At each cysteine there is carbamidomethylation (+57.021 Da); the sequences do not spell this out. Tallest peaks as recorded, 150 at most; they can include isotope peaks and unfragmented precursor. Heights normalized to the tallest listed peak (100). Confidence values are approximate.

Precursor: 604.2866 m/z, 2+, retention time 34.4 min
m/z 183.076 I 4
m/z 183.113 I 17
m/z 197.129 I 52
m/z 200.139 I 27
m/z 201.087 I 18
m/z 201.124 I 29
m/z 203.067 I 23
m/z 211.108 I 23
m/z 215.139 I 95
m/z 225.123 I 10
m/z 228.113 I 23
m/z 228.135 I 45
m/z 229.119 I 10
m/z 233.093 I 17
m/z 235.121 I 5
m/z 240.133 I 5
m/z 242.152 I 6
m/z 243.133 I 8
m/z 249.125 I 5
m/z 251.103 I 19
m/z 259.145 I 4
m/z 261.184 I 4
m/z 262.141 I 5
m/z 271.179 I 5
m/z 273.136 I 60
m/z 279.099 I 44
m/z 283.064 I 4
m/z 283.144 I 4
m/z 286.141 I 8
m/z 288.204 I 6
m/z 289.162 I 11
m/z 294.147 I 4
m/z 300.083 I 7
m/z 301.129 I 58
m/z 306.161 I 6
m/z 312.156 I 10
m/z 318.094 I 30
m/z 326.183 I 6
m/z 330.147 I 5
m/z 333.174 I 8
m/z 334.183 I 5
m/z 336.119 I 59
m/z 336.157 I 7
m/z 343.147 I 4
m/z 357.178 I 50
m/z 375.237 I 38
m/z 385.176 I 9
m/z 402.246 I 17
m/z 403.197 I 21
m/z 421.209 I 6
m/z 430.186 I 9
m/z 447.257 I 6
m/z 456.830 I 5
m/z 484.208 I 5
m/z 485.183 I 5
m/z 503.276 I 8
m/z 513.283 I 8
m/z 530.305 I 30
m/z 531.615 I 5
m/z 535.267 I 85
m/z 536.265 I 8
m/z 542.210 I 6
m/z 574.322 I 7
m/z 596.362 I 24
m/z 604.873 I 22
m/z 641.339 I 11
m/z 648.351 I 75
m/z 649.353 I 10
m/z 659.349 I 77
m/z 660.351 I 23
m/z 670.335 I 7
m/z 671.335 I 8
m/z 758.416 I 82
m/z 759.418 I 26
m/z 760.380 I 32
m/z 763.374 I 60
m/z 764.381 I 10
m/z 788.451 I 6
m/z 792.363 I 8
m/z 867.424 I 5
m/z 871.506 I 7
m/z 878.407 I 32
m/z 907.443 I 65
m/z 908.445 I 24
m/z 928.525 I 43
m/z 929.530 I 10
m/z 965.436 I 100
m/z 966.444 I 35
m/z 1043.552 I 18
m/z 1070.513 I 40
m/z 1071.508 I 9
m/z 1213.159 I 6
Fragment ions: 288.204 = y2; 375.237 = y3; 535.267 = y4; 648.351 = y5; 763.374 = y6; 878.407 = y7; 965.436 = y8; 243.133 = b2; 271.179 = y2-NH3; 225.123 = b2-H2O; 312.156 = b3-H2O; 542.210 = b5-H2O; 215.139 = a2; 300.083 = internal SDD-H2O; 318.094 = internal SDD; 649.353 = y5 iso1; 764.381 = y6 iso1; 966.444 = y8 iso1
Sequences that fit: {"ELSDDLCSLR": "secure, 99%"}
Modified residues: only the fixed ones
Chemical formula: C48H82N14O20S
Monoisotopic mass: 1206.5551 Da
Error: +3.0 ppm
Share of listed intensity explained: 31%
Bonds covered: 7 of 9
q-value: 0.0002
Neutral mass: 1206.559 Da
Order taken from the database: E1-L2, L9-R10

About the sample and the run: Urea denaturation, TCEP reduction, chloroacetamide alkylation, LysC and trypsin digestion, C18 stage-tip desalting; nanoLC (C18, 120 min gradient) on Q Exactive, DDA, HCD. Recorded for this sample: organism: Escherichia coli prey with Bdellovibrio bacteriovorus predator; strain: B. bacteriovorus HD100 Δbd0875 on E. coli S17-1; material: empty bdelloplasts enriched by Percoll gradient; genotype: predator deletion of bd0875 (MIDAS adhesin). The digesting enzyme was trypsin. Which instrument and fragmentation? Q Exactive and HCD.